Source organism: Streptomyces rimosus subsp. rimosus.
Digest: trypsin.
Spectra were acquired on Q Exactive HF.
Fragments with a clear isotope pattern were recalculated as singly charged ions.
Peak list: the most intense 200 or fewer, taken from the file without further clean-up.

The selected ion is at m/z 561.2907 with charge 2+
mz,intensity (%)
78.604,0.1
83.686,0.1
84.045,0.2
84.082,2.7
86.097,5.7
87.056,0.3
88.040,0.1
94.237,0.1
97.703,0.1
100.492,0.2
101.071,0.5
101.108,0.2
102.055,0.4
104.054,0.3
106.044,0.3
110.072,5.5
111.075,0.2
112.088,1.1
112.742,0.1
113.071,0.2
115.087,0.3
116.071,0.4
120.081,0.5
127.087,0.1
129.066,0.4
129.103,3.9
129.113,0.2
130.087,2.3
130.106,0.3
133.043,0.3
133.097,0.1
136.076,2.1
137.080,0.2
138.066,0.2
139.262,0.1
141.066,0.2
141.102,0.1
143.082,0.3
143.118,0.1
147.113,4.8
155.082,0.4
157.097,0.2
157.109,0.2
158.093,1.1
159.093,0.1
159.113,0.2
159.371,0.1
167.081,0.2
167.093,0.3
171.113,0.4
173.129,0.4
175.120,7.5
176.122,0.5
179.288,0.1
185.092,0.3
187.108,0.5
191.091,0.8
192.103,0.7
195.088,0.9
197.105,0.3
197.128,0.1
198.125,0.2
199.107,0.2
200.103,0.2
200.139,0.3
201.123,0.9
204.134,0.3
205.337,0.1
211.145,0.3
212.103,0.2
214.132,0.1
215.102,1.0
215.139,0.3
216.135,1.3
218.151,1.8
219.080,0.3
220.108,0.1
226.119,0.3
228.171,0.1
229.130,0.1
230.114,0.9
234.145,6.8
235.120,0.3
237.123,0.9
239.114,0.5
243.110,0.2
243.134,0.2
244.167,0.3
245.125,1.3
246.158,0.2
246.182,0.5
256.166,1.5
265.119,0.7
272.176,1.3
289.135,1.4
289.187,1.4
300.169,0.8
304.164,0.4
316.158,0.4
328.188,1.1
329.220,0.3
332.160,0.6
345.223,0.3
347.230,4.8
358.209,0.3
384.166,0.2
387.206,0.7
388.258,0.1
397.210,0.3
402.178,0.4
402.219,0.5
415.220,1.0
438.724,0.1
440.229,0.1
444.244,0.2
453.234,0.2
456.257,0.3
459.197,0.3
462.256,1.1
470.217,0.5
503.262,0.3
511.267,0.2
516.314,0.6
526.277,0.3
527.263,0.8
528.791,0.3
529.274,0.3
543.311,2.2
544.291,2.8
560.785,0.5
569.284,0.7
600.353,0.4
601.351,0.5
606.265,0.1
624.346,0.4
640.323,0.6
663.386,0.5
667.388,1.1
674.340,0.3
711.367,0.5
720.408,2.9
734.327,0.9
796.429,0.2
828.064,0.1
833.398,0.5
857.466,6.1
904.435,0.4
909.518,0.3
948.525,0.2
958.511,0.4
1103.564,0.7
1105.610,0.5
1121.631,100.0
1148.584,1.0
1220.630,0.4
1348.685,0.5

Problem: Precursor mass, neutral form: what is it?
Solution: 1120.567 Da. Working: subtract the proton mass 1.00728 from the m/z, then multiply by 2.

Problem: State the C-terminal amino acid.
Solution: Lysine, written K.

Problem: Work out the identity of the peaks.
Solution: 147.113 -> y1 +K | 218.151 -> y2 +A | 289.187 -> y3 +A | 388.258 -> y4 +V | 516.314 -> y6 +GA | 663.386 -> y7 +F | 720.408 -> y8 +G | 857.466 -> y9 +H | 958.511 -> y10 +T | 265.119 -> b2 +YT | 402.178 -> b3 +H | 459.197 -> b4 +G | 606.265 -> b5 +F | 734.327 -> b7 +GA | 833.398 -> b8 +V | 904.435 -> b9 +A | 129.103 -> y1-H2O | 130.087 -> y1-NH3 | 200.139 -> y2-H2O | 201.123 -> y2-NH3 | 384.166 -> b3-H2O | 237.123 -> a2 | 84.082 -> imm. K-NH3 | 101.108 -> imm. K | 110.072 -> imm. H | 120.081 -> imm. F | 136.076 -> imm. Y | 111.075 -> imm. H isotope | 130.106 -> y1-H2O isotope | 137.080 -> imm. Y isotope

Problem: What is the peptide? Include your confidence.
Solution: YTHGFGAVAAK
Reliability: near certain, 99%
Could also be: none in contention

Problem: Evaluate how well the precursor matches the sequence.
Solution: We calculate m/z 561.2905, so the error is +0.3 ppm.